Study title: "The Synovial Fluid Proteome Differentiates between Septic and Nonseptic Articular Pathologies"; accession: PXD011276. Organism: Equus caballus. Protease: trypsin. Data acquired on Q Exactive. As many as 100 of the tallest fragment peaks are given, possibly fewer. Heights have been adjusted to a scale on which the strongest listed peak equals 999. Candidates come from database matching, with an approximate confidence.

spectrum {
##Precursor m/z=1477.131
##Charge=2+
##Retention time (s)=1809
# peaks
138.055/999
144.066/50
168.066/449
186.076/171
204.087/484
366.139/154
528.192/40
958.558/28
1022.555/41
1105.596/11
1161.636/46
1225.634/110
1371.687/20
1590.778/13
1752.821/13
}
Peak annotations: no assignments
Sequences that fit: unassigned
Measured neutral mass: 2952.247 Da